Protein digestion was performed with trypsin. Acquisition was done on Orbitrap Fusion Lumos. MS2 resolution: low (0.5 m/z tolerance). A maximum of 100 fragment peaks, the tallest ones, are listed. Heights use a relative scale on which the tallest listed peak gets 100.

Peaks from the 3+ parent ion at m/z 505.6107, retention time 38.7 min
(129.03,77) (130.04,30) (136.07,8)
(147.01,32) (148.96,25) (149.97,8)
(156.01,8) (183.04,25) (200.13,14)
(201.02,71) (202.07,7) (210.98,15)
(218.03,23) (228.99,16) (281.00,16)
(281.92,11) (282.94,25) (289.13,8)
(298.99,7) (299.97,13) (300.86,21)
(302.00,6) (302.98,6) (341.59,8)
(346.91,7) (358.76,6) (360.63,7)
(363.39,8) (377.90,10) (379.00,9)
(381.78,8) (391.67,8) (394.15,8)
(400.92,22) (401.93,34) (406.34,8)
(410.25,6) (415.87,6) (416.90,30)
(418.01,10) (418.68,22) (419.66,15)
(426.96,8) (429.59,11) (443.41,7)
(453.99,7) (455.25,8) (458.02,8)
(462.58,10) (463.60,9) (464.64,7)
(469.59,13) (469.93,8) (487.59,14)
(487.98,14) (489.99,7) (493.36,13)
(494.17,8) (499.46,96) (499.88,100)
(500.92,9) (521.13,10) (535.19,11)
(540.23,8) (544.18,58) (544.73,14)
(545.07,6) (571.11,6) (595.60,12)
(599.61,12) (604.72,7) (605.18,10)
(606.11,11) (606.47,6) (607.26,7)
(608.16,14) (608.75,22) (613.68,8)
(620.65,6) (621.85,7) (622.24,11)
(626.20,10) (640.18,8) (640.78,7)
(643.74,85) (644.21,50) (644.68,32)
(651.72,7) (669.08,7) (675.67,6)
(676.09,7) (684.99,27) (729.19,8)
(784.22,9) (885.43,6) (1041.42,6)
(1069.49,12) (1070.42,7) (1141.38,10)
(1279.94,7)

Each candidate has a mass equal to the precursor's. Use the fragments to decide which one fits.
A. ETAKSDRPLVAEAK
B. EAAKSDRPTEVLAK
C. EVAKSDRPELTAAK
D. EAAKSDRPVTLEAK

C

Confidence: 99%
Marked peaks:
147.01 y1
218.03 y2
289.13 y3
729.19 y7
885.43 y8
443.41 y8^2+
544.18 y10^2+
363.39 y10^3+
608.75 y11^2+
643.74 y12^2+
429.59 y12^3+
228.99 b2
299.97 b3
394.15 b7^2+
613.68 b11^2+
129.03 y1-H2O
200.13 y2-H2O
210.98 b2-H2O
410.25 b4-H2O
201.02 a2
499.88 parent-H2O^3+